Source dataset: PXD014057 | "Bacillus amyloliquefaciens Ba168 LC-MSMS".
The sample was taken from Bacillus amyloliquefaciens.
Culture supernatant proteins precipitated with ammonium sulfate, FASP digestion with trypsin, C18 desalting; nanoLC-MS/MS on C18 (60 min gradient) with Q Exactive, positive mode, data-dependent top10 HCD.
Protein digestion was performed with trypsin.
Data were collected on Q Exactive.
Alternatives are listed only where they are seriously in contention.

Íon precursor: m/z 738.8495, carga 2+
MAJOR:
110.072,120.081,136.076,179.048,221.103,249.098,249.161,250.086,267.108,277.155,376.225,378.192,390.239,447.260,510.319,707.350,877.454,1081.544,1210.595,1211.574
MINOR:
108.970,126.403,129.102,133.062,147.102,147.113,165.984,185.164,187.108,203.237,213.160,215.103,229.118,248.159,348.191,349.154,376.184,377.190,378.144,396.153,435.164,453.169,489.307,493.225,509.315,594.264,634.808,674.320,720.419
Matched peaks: y4 493.225, y5 +T 594.264, y6 +I 707.350, y8 +GI 877.454, y10 +GF 1081.544, y11 +E 1210.595, y12++ +H 674.320, b2 +EH 267.108, b3 +E 396.153, b4 +G 453.169, b2-H2O 249.098, b3-H2O 378.144, b4-H2O 435.164, imm. H 110.072, imm. F 120.081
What it could be: {"EHEGFGIITASC(cam)R": "firm, 99%"}
Modifications: carbamidomethylation on C12
Elemental formula: C62H97N19O21S
Bonds covered: 8 of 12
Measured neutral mass: 1475.684 Da
Residues whose order the peaks leave open: G6-I7, A10-R13